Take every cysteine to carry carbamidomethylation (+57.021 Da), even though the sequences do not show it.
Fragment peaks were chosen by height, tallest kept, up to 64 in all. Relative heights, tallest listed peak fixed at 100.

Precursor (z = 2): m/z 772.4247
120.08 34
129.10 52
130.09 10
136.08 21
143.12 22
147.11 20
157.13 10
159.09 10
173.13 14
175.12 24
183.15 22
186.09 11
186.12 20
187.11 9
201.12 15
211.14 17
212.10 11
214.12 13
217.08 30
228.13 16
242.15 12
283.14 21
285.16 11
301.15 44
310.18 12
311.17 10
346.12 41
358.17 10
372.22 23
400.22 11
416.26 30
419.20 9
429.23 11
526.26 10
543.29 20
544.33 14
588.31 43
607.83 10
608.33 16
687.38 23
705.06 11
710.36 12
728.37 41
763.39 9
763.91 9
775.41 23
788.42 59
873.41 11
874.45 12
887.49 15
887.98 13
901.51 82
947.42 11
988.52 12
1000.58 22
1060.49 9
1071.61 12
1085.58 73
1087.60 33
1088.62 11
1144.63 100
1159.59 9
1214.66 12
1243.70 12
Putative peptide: VSNVGSVLTVGDGIAR
Assignment confidence: high
Modifications: none
Molecular formula: C65H114N20O23
Share of listed intensity explained: 42%
Bonds covered: 11 of 15
Order not fixed by the main ion series: V1-S2, G11-D12, G13-A15
Peaks accounted for: y1 (175.12), y4 (416.26), y6 (588.31), y7 (687.38), y8 (788.42), y9 (901.51), y10 (1000.58), y11 (1087.60), y12 (1144.63), y13 (1243.70), b2 (187.11), b3 (301.15), b4 (400.22), b3-H2O (283.14), b6-H2O (526.26), a4 (372.22), parent-NH3^2 (763.91), internal-GIA (242.15), internal-SNVG (358.17)

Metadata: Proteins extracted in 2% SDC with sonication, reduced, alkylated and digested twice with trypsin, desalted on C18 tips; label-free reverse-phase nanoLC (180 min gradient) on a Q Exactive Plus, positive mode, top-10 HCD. Experimental condition: organism: Synechococcus; treatment: cyanophage infection. For digestion, trypsin was used. The data were collected using HCD fragmentation.